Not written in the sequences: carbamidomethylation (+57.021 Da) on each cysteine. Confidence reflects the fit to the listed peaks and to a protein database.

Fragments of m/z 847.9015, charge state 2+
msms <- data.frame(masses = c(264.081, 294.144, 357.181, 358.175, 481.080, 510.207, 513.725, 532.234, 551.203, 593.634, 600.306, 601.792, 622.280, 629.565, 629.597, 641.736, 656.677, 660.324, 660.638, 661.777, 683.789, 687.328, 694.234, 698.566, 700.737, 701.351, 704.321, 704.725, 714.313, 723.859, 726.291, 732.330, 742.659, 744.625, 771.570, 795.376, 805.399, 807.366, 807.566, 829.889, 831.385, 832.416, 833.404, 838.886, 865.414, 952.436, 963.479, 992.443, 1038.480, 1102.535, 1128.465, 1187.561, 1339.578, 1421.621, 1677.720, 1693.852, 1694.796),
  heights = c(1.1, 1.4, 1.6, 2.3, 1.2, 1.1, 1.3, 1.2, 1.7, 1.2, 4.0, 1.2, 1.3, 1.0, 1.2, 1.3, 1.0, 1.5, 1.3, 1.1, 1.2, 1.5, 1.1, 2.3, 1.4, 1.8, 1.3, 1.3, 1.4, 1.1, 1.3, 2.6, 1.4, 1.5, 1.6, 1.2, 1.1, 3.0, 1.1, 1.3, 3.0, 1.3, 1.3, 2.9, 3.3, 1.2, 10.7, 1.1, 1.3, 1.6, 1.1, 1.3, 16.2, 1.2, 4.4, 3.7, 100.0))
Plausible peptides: {"GSYSLSHVYTPNDVR": "very likely"}
Formula: C74H111N21O25
Backbone bonds with an ion: 6 of 14
Order not shown by the fragments: G1-L5, S6-H7, P11-D13, V14-R15
Marked peaks: y5 at 600.306 | y6 at 701.351 | b7-H2O at 714.313 | b7 at 732.330 | b8 at 831.385 | p-H2O++ at 838.886 | y8 at 963.479 | y10 at 1187.561 | b13 at 1421.621 | p at 1694.796

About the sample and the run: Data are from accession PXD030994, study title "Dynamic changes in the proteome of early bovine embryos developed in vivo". Sample species: Bos taurus. Enzymatic digestion was performed using trypsin. The instrument was timsTOF Pro.